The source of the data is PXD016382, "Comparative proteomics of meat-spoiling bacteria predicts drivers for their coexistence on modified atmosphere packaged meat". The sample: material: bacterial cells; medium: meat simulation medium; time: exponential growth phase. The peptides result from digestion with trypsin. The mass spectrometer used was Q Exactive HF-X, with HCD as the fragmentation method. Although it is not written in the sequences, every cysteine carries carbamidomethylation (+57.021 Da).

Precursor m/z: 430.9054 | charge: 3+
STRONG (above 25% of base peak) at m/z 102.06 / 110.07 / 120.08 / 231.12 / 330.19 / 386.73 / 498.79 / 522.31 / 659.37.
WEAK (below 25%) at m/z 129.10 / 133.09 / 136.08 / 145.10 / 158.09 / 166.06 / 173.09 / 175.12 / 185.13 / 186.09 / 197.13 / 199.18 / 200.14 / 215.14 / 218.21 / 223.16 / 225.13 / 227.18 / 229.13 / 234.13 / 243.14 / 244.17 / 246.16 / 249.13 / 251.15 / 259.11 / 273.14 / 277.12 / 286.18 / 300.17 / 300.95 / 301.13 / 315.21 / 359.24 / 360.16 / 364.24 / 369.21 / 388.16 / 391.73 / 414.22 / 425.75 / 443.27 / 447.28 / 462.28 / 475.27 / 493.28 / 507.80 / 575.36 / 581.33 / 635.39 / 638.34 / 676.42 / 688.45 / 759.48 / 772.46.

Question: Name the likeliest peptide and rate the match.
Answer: EFELLHYLAR
Estimated probability: 0.99
Other contenders: n/a

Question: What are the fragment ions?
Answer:
a(1): 102.06
immonium H: 110.07
immonium F: 120.08
immonium Y: 136.08
y(1)-17: 158.09
y(1): 175.12
internal LA: 185.13
internal LL-28: 199.18
internal EL-28: 215.14
internal LH-28: 223.16
internal EL-18: 225.13
internal LL: 227.18
y(2)-17: 229.13
internal EL: 243.14
y(2): 246.16
a(2): 249.13
internal LH: 251.15
b(2)-18: 259.11
internal HY-28: 273.14
b(2): 277.12
internal HY: 301.13
y(5)^2: 330.19
y(3): 359.24
internal LLH: 364.24
y(6)^2: 386.73
b(3)-18: 388.16
internal LHY: 414.22
y(7)^2: 443.27
internal ELLH: 493.28
y(8)-18^2: 498.79
y(8)^2: 507.80
y(4): 522.31
y(9)^2: 581.33
y(5): 659.37
y(6): 772.46

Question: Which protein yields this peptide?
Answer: Transcriptional regulatory protein WalR (yycF, A0AAW9JW43, Carnobacterium maltaromaticum), residues 162 to 171.